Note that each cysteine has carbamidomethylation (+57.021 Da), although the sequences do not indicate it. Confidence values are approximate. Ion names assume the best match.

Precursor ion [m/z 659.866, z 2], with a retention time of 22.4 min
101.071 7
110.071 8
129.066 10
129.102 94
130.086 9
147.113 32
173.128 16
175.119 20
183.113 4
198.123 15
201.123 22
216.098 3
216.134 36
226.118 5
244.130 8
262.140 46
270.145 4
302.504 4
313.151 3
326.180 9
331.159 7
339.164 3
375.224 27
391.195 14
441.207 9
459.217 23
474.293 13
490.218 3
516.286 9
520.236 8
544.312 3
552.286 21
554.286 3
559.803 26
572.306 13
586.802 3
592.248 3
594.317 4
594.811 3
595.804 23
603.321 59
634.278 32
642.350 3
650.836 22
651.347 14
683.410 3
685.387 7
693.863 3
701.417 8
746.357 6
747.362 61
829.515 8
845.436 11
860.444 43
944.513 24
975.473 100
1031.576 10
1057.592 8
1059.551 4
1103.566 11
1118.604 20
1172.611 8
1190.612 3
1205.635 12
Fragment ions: 147.113: y1 +K; 262.140: y2 +D; 375.224: y3 +L; 474.293: y4 +V; 701.417: y6 +QV; 829.515: y7 +K; 1031.576: y9 +SD; 516.286: y9(2+); 1118.604: y10 +S; 559.803: y10(2+); 1205.635: y11 +S; 603.321: y11(2+); 201.123: b2 +IS; 490.218: b5 +SSD; 746.357: b7 +KQ; 845.436: b8 +V; 944.513: b9 +V; 1057.592: b10 +L; 1172.611: b11 +D; 586.802: b11(2+); 129.102: y1-H2O; 130.086: y1-NH3; 244.130: y2-H2O; 683.410: y6-H2O; 594.317: y11-H2O(2+); 594.811: y11-NH3(2+); 183.113: b2-H2O; 270.145: b3-H2O; 173.128: a2; 651.347: precursor-NH3(2+); 313.151: int. SDK-H2O; 331.159: int. SDK; 101.071: Q immonium
Sequences that fit:
* ISSSDKQVVLDK (0.99)
Mods: none | Monoisotopic mass: 1317.7140 Da | Share of listed intensity explained: 50% | Organism: Nasonia vitripennis | Precursor neutral mass: 1317.717 Da
Likely co-fragmented peptide: GASKDILNESER, charge 2, m/z 659.83; its peaks: 129.066: b2; 175.119: y1; 216.098: b3; 391.195: y3; 459.217: b5; 520.236: y4; 572.306: b6; 634.278: y5; 685.387: b7; 747.362: y6; 860.444: y7; 975.473: y8; 1103.566: y9

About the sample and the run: Sample species: Nasonia vitripennis. The enzyme used for digestion was trypsin. Instrument for these spectra: Q Exactive HF.